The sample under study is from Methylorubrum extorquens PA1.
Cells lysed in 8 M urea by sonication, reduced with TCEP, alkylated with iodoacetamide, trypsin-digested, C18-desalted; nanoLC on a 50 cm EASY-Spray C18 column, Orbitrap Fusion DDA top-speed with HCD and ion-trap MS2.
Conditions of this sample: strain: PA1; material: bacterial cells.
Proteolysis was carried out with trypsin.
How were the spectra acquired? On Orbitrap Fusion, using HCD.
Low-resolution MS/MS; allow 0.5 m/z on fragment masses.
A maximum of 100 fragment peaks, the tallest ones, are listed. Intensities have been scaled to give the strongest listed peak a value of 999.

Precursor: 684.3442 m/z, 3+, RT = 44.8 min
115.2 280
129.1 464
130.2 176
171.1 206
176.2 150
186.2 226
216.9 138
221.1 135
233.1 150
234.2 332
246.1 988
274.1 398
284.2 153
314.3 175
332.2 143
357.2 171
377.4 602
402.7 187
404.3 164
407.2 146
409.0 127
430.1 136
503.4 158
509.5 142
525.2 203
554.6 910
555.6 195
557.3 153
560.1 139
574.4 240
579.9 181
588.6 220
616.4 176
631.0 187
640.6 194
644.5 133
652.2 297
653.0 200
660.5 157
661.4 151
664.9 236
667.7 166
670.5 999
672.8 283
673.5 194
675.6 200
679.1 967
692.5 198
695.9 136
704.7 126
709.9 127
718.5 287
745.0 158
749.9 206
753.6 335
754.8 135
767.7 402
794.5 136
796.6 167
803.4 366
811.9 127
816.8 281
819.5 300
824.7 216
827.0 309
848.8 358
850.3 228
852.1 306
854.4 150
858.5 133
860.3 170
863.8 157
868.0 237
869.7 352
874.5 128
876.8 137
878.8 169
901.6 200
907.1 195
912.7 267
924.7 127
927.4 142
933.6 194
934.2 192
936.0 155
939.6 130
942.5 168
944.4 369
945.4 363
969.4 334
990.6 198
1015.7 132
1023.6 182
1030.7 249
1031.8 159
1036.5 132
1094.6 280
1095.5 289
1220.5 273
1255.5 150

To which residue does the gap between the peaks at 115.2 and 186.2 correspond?
A residue mass of 71.0, that of alanine (A), matches the observed gap of 71.0.

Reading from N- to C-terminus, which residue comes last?
Lysine, written K.

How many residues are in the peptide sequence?
Residue count: 19.

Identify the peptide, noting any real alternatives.
* [Carbamyl]-AAEDNERDPASVHLVAVSK 0.85

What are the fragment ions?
{"234.2": "y2+", "404.3": "y4+", "503.4": "y5+", "616.4": "y6+", "753.6": "y7+", "377.4": "y7++", "939.6": "y9+", "554.6": "y11++", "933.6": "y17++", "969.4": "y18++", "115.2": "b1+", "186.2": "b2+", "430.1": "b4+", "944.4": "b8+", "718.5": "b13++", "824.7": "b15++", "129.1": "y1-H2O+"}

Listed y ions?
y2, y4, y5, y6, y7, y9, y11, y17 and y18.

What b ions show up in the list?
b1, b2, b4, b8, b13 and b15.

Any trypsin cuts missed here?
The missed-cleavage count is 1, with no cut after R7.

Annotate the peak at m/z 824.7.
The ion b15++ gives the peak at m/z 824.7; it corresponds to the first 15 residues (AAEDNERDPASVHLV), charge 2+.